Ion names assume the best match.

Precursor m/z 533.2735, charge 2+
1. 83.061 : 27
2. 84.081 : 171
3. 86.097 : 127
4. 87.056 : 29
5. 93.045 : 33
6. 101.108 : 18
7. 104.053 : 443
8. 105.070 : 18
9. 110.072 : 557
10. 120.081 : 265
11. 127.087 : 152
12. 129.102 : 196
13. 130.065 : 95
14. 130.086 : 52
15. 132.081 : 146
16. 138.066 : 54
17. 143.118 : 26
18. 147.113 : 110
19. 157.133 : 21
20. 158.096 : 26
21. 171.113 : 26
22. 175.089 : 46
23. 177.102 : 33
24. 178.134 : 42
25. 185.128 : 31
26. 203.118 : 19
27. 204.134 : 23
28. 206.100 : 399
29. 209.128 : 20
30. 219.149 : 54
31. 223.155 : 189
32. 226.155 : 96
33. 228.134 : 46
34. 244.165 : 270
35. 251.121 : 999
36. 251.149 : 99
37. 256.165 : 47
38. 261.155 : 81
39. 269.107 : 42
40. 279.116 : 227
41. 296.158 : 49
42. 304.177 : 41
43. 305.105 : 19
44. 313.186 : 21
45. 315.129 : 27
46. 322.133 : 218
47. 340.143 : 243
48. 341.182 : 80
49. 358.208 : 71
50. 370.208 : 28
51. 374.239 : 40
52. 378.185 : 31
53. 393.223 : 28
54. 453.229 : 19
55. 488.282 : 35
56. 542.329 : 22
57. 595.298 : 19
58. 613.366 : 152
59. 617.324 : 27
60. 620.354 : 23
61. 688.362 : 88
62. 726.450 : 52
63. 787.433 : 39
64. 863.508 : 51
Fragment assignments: y1+ +K at 147.113, y2+ +G at 204.134, y3+ +G at 261.155, y4+ +L at 374.239, y5+ +N at 488.282, y6+ +E at 617.324, y7+ +A at 688.362, y8+ +V at 787.433, b2+ +MF at 279.116, b3+ +V at 378.185, y1-H2O+ at 129.102, y1-NH3+ at 130.086, a2+ at 251.121, internal LGG at 228.134, internal AEN at 315.129, immonium K-NH3 at 84.081, immonium L/I at 86.097, immonium N at 87.056, immonium K at 101.108, immonium M at 104.053, immonium F at 120.081
What it could be:
- MFVAENLGGK | 0.99
Modifications: none; Formula: C47H76N12O14S; Calculated monoisotopic mass: 1064.5325 Da; Mass error: -0.0 ppm; Bonds covered: 8 of 9; Protein: Precorrin-6Y C5,15-methyltransferase (Decarboxylating), CbiT subunit (cbiT, A0A0B6AKI4); Protein positions: 164-173; Organism: Priestia megaterium; Precursor neutral mass: 1064.532 Da; Order taken from the database: M1-F2

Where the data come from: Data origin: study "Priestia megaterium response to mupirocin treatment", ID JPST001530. Origin (species): Priestia megaterium NBRC 15308 = ATCC 14581. Sample details: strain: NBRC 15308 (ATCC 14581). Protein digestion was performed with trypsin. Instrument for these spectra: Q Exactive.